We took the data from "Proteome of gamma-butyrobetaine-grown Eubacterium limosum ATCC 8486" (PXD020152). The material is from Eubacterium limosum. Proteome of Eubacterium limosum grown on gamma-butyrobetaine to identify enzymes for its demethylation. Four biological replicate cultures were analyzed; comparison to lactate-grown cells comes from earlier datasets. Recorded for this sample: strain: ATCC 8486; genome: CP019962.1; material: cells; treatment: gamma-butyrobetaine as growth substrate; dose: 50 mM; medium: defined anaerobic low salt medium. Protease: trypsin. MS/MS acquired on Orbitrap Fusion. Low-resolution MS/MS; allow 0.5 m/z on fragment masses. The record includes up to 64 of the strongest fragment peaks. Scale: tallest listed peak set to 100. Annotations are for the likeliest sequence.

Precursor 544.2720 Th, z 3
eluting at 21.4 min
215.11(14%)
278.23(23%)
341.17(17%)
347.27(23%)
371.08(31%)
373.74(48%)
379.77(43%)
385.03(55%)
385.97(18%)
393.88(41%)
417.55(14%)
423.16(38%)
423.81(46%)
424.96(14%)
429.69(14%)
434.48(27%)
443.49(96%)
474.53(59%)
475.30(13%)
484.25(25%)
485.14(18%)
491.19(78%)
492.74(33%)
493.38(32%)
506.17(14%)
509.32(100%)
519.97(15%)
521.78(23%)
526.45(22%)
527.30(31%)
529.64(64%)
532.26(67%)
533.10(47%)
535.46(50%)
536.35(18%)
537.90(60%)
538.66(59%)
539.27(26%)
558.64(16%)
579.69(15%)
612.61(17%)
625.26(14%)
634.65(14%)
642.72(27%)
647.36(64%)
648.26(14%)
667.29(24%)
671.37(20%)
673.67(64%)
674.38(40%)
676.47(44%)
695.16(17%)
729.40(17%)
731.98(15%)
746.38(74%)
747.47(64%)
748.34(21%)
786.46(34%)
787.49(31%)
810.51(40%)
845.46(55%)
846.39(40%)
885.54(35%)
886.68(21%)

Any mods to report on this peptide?
None to report.

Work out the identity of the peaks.
347.27 -> y3, 475.30 -> y4, 532.26 -> y5, 647.36 -> y6, 746.38 -> y7, 373.74 -> y7++, 845.46 -> y8, 423.16 -> y8++, 215.11 -> b2, 786.46 -> b7, 393.88 -> b7++, 885.54 -> b8, 443.49 -> b8++, 492.74 -> b9++, 671.37 -> b13++, 434.48 -> b8-H2O++, 648.26 -> y6 isotope, 886.68 -> b8 isotope

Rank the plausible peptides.
VDKDNTIVVDGQGDR
Chance of being right: 99%